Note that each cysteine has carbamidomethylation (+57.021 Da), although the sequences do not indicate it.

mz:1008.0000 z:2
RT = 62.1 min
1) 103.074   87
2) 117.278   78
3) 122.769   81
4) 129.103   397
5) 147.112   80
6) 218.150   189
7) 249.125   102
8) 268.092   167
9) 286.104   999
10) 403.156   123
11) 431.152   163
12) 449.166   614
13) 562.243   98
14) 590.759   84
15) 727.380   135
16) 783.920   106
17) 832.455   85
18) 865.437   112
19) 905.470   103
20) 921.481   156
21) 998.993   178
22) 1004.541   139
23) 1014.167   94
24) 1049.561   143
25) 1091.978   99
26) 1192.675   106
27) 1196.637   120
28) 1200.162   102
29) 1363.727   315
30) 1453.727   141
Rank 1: [+42.0106]-DQYIEQFKDTLSTSVAK
Estimated confidence: speculative
Ion assignments: 147.11 y1 +K, 218.15 y2 +A, 921.48 y9, 1196.64 y11 +FK, 1453.73 y13 +EQ, 727.38 y13²⁺, 783.92 y14²⁺ +I, 865.44 y15²⁺ +Y, 286.10 b2 +[+42.0106]-DQ, 449.17 b3 +Y, 562.24 b4 +I, 129.10 y1-H2O, 268.09 b2-H2O, 431.15 b3-H2O, 998.99 parent-H2O²⁺

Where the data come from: Sample organism: Homo sapiens. Sample details: run type: fraction series; material: kidney cortex biopsy, pooled; fraction: gel slice 13. The digest was prepared with trypsin. MS/MS acquired on Q Exactive HF.